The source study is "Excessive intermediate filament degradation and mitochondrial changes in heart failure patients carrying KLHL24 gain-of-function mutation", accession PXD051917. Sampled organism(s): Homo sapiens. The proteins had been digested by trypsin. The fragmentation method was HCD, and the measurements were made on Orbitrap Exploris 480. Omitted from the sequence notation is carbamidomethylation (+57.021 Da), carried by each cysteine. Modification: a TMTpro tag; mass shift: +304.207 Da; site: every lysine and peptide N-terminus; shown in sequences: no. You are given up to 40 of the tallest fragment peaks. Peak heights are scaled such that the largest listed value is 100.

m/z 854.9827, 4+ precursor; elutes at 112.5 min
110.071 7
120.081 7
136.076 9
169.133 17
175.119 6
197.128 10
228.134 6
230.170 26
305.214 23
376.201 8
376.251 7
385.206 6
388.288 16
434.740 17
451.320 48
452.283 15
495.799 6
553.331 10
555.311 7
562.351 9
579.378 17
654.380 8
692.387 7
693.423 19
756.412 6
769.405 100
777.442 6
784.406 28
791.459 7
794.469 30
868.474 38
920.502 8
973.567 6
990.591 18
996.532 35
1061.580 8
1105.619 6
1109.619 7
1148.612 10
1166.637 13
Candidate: FTTDVQLGISGDKVEIDPVTNQK, 99%
Modifications: only the fixed ones; Elemental formula: C133[13C]21H253N31[15N]6O48; Matched intensity: 73%; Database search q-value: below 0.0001; From protein: Target of rapamycin complex 2 subunit MAPKAP1 (MAPKAP1, Q9BPZ7); Location: 396-418; Taxon: Homo sapiens; Order taken from the database: I9-I16, P18-V19
What each peak is: 120.08 -> imm. F; 169.13 -> internal PV-CO; 197.13 -> internal PV; 228.13 -> internal VQ; 305.21 -> intact tag; 451.32 -> y1; 452.28 -> b1; 495.80 -> y6++; 553.33 -> b2; 562.35 -> y2-NH3; 579.38 -> y2; 654.38 -> b3; 692.39 -> internal SGDK; 693.42 -> y3; 769.41 -> b4; 777.44 -> y4-NH3; 794.47 -> y4; 868.47 -> b5; 973.57 -> y6-NH3; 990.59 -> y6; 996.53 -> b6; 1105.62 -> y7; 1109.62 -> b7; 1166.64 -> b8